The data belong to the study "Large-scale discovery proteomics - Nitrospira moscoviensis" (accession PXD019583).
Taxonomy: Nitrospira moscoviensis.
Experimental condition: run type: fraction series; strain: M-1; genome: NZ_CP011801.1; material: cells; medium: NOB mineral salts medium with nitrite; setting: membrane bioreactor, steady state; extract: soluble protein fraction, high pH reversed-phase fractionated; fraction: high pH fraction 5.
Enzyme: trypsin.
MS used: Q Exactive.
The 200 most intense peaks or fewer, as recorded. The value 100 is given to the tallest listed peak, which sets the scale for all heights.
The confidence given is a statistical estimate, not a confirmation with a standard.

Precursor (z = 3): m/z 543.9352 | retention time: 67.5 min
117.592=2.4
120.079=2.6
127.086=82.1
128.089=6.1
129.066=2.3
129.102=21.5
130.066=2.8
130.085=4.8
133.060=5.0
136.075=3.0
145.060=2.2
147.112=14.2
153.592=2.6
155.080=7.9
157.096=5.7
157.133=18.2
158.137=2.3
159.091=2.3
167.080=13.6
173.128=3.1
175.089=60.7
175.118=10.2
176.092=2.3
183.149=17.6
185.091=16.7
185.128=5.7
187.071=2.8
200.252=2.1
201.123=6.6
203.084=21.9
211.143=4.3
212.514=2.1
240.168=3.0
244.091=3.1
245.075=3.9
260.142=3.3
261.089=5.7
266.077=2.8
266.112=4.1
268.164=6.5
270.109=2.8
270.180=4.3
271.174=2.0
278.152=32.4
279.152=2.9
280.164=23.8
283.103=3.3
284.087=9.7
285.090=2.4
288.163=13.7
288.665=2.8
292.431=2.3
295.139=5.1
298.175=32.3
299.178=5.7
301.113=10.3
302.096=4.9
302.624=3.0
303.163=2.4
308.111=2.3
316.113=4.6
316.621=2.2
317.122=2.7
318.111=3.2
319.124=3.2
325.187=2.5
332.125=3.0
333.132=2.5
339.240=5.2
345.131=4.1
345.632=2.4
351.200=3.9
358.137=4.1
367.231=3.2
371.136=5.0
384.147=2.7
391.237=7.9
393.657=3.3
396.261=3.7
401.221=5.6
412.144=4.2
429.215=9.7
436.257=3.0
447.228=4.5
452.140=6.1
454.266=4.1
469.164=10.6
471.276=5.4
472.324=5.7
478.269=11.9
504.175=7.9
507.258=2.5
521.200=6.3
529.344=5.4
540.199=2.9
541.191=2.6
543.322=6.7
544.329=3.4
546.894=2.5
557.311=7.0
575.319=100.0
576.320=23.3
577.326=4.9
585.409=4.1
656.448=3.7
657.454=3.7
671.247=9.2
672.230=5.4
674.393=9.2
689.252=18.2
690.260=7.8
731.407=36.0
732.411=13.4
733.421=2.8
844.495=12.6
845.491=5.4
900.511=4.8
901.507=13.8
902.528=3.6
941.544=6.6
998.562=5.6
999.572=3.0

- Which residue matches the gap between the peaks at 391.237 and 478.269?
  Spacing 87.032 -> serine (S), residue mass 87.032.

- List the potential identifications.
  AMEGDQGPLGVPSIMK
How sure: 99%
Also possible: none in contention

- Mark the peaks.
  147.112: y1; 278.152: y2; 391.237: y3; 478.269: y4; 575.319: y5; 288.163: y5^2; 674.393: y6; 731.407: y7; 844.495: y8; 941.544: y9; 471.276: y9^2; 998.562: y10; 203.084: b2; 332.125: b3; 504.175: b5; 689.252: b7; 129.102: y1-H2O; 130.085: y1-NH3; 260.142: y2-H2O; 557.311: y5-H2O; 371.136: b4-H2O; 671.247: b7-H2O; 672.230: b7-NH3; 175.089: a2; 127.086: int(GP-CO); 155.080: int(GP); 157.096: int(GV); 167.080: int(PS-H2O); 173.128: int(SI-CO); 183.149: int(PL-CO); 185.091: int(PS); 187.071: int(EG); 201.123: int(SI); 211.143: int(PL); 244.091: int(DQ); 261.089: int(ME); 268.164: int(GPL); 270.180: int(LGV); 280.164: int(PSI-H2O); 284.087: int(EGD-H2O); 298.175: int(PSI); 301.113: int(GDQ); 302.096: int(EGD); 318.111: int(MEG); 325.187: int(GPLG); 358.137: int(GDQG); 367.231: int(PLGV); 429.215: int(PSIM); 128.089: int(GP-CO) isotope; 176.092: a2 isotope; 279.152: y2 isotope; 285.090: int(EGD-H2O) isotope; 288.665: y5^2 isotope; 299.178: int(PSI) isotope; 576.320: y5 isotope; 577.326: y5 2nd isotope; 690.260: b7 isotope; 732.411: y7 isotope; 733.421: y7 2nd isotope; 999.572: y10 isotope

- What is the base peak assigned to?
  m/z 575.319 corresponds to y5, i.e. the last 5 residues (PSIMK), charge 1+.